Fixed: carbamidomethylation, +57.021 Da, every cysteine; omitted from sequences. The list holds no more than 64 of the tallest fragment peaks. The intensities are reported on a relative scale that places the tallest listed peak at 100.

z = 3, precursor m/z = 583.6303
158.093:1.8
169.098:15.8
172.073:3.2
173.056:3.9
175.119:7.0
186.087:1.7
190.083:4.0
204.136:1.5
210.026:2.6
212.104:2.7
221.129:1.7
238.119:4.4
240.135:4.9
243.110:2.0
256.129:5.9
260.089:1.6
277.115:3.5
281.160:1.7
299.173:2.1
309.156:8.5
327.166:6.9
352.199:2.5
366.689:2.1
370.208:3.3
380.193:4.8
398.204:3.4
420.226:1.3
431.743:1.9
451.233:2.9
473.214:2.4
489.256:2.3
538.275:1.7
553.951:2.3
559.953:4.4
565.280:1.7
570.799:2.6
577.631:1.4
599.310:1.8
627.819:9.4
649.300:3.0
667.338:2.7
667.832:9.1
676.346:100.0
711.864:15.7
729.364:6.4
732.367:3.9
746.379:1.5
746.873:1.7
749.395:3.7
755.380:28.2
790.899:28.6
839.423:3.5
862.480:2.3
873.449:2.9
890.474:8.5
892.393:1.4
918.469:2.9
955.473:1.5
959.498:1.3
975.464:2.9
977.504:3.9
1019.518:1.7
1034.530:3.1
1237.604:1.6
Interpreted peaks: 175.119 [y1+], 729.364 [y7+], 570.799 [y11++], 599.310 [y12++], 627.819 [y13++], 676.346 [y14++], 711.864 [y15++], 755.380 [y16++], 790.899 [y17++], 839.423 [y18++], 559.953 [y18+++], 169.098 [b2+], 240.135 [b3+], 327.166 [b4+], 398.204 [b5+], 158.093 [y1-NH3+], 955.473 [y9-NH3+], 1237.604 [y13-NH3+], 667.338 [y14-H2O++], 667.832 [y14-NH3++], 746.379 [y16-H2O++], 746.873 [y16-NH3++], 309.156 [b4-H2O+], 380.193 [b5-H2O+], 299.173 [a4+], 370.208 [a5+], 577.631 [parent-H2O+++], 186.087 [int GQ], 212.104 [int PGG], 238.119 [int PAS-H2O], 256.129 [int PAS]
Interpretation: APASAPGGPASRPGQSGQR (confident)
Modified residues: none
Molecular formula: C71H117N27O25
Calculated mass: 1747.8714 Da
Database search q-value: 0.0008
Species: Chlamydomonas reinhardtii

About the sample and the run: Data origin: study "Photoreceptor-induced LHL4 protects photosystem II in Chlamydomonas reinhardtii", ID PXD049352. Source species: Chlamydomonas reinhardtii. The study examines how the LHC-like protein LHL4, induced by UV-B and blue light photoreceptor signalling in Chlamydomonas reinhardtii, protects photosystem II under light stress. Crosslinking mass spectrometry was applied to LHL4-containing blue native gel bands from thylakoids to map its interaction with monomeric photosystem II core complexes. Enzyme: trypsin. Acquisition was done on Orbitrap Exploris 480.